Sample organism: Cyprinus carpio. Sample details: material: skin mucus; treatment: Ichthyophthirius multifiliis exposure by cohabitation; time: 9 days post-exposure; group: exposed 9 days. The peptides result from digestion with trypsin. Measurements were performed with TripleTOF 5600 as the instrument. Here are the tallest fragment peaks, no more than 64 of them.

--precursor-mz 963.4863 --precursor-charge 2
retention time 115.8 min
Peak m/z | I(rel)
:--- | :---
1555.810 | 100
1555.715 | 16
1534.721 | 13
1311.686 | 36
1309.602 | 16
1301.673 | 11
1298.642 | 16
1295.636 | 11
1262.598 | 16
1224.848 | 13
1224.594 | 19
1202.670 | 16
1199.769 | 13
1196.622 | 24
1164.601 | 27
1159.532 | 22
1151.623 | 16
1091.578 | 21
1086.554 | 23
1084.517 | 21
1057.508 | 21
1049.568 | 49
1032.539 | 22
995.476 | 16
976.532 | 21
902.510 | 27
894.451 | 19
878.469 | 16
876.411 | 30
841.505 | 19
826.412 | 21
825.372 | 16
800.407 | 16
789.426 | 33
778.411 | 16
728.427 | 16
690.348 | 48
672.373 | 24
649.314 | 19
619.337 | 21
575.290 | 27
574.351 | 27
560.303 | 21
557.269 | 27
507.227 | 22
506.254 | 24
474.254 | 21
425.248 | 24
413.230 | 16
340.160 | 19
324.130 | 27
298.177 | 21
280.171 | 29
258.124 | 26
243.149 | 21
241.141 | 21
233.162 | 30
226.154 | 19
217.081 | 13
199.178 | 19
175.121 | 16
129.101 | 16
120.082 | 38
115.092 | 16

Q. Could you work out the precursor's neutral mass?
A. Mass (neutral) 1924.958 Da, computed as (m/z − 1.00728) × 2.

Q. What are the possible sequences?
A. AGLEPFFDFIVSINNSR (0.99)

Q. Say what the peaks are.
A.
- 120.082: imm F
- 175.121: y1+
- 507.227: internal-PFFD
- 690.348: y6+
- 778.411: y13++
- 789.426: y7+
- 902.510: y8+
- 1032.539: y9-NH3+
- 1049.568: y9+
- 1164.601: y10+
- 1311.686: y11+
- 1555.810: y13+

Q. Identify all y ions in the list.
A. y1, y6, y7, y8, y9, y10, y11 and y13.

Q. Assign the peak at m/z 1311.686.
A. The signal at m/z 1311.686 is annotated y11+: the last 11 residues (FDFIVSINNSR), charge 1+.

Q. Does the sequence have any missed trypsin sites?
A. Count: 0.

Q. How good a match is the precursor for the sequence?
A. Theoretical m/z = 963.4914, thus error = -5.3 ppm.